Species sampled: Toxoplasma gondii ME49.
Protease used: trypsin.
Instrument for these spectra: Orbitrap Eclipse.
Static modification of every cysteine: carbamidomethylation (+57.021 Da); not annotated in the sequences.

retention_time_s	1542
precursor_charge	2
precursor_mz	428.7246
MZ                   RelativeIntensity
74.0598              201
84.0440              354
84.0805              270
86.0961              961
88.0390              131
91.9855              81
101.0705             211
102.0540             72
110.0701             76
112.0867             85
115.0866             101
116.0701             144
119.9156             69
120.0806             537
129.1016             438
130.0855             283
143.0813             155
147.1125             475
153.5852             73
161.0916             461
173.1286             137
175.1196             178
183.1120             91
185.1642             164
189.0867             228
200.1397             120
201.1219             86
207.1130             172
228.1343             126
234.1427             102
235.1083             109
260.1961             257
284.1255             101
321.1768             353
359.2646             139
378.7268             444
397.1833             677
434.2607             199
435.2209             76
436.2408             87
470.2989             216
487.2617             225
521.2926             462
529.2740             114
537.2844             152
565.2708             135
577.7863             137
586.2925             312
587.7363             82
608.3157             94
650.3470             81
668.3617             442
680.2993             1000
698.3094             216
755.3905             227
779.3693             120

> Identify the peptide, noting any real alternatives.
1. TSFSLSSK (prob. 99%)

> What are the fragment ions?
74.0598 -> a1, 84.0805 -> immonium K-NH3, 86.0961 -> immonium L/I, 120.0806 -> immonium F, 129.1016 -> y1-H2O, 130.0855 -> y1-NH3, 147.1125 -> y1, 161.0916 -> a2, 189.0867 -> b2, 234.1427 -> y2, 321.1768 -> y3, 434.2607 -> y4, 435.2209 -> int(SFSL), 521.2926 -> y5, 650.3470 -> y6-H2O, 668.3617 -> y6, 755.3905 -> y7

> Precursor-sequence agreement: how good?
Compared with the calculated m/z (428.7242), the error amounts to +1.0 ppm.

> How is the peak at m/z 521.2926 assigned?
The signal at m/z 521.2926 is annotated y5: the last 5 residues (SLSSK), charge 1+.

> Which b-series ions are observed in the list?
b2.